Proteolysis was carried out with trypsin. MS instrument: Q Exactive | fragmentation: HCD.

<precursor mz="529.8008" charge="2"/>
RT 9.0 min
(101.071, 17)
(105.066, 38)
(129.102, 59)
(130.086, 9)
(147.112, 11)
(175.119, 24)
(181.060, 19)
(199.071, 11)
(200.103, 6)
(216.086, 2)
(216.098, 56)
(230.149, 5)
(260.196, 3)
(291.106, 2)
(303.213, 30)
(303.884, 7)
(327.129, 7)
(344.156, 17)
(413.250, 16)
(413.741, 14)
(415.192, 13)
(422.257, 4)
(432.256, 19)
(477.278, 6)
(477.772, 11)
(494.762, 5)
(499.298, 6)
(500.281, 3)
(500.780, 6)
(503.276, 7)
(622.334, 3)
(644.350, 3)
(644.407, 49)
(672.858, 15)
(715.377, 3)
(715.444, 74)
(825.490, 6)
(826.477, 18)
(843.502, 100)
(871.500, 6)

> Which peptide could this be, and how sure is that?
- SQQALVQ(deam)KR (99%)

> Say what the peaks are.
175.119 → y1
303.213 → y2
432.256 → y3
644.407 → y5
715.444 → y6
843.502 → y7
422.257 → y7 2+
216.098 → b2
344.156 → b3
415.192 → b4
826.477 → y7-NH3
413.741 → y7-NH3 2+
477.772 → y8-NH3 2+
199.071 → b2-NH3
327.129 → b3-NH3
200.103 → QA internal
101.071 → Q immonium